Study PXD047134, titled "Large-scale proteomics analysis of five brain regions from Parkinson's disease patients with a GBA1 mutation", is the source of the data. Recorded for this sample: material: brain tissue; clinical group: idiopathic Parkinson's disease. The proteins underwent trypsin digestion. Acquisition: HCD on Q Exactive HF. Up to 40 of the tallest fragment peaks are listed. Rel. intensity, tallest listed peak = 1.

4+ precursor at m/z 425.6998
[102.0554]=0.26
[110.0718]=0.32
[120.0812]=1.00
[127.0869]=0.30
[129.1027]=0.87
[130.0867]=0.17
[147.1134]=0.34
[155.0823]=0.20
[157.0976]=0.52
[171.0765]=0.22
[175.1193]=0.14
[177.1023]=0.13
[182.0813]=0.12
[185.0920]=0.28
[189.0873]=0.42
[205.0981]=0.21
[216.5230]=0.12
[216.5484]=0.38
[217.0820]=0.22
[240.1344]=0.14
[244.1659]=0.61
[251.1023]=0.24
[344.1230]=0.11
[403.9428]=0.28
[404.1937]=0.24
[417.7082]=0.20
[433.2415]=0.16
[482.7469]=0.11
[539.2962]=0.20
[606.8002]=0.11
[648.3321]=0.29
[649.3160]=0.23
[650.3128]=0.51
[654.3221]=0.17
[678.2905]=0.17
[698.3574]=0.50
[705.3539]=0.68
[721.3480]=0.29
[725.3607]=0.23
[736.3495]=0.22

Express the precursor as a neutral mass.
1698.770 Da, i.e. (m/z − 1.00728) × 4.

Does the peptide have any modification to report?
Yes. To report: deamidation on N11.

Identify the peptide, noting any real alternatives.
SPSESTEEKAN[+0.9840]GTHPK - 0.98

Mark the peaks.
  129.10 y1-H2O
  244.17 y2
  157.10 a2
  650.31 y12^2
  147.11 y1
  110.07 imm. H
  403.94 y15^4
  185.09 b2
  102.06 imm. E
  404.19 y15^4+i
  725.36 y7
  539.30 y5
  130.09 y1-NH3
  654.32 y6
  606.80 y11^2
  482.75 y9-H2O^2